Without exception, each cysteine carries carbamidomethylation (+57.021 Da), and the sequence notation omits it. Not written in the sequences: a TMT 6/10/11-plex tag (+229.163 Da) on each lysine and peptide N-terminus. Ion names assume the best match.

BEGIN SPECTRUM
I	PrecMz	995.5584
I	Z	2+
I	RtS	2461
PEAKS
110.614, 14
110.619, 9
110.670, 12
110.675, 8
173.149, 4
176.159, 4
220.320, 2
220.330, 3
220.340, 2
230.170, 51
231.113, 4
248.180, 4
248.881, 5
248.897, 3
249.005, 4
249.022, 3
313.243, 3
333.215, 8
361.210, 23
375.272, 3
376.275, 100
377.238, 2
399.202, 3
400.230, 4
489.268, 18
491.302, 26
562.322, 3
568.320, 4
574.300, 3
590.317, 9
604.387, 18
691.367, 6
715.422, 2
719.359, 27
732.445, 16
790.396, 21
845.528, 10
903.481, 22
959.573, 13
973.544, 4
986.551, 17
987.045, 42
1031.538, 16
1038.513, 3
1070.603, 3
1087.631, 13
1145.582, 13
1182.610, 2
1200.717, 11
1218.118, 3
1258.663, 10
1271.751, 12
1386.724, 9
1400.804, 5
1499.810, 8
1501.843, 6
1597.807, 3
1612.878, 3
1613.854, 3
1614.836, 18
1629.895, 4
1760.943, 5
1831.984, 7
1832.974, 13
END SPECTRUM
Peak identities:
376.28: y1 +K
491.30: y2 +D
604.39: y3 +I
732.45: y4 +Q
845.53: y5 +L
959.57: y6 +N
1087.63: y7 +Q
1200.72: y8 +L
1271.75: y9 +A
1400.80: y10 +E
1501.84: y11 +T
1629.90: y12 +Q
361.21: b1 +M
489.27: b2 +Q
590.32: b3 +T
719.36: b4 +E
790.40: b5 +A
903.48: b6 +L
1031.54: b7 +Q
1145.58: b8 +N
1258.66: b9 +L
1386.72: b10 +Q
1499.81: b11 +I
1614.84: b12 +D
715.42: y4-NH3
1070.60: y7-NH3
1612.88: y12-NH3
1597.81: b12-NH3
333.22: a1
562.32: a3
691.37: a4
986.55: p-H2O++
987.05: p-NH3++
230.17: intact tag
Match: MQTEALQNLQIDK (99%)
Modified residues: only the fixed ones
Chemical formula: C80[13C]8H150N20[15N]2O27S
Precursor error: +2.6 ppm
Intensity explained: 80%
Bond coverage: 12 of 12
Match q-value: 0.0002
Order not fixed by the main ion series: none

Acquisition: The biological source of the sample is Oceanidesulfovibrio marinus. Experimental condition: run type: fraction series; strain: CS1; material: cells. The proteins underwent trypsin digestion. Spectra were acquired by HCD fragmentation; the instrument was Q Exactive Plus.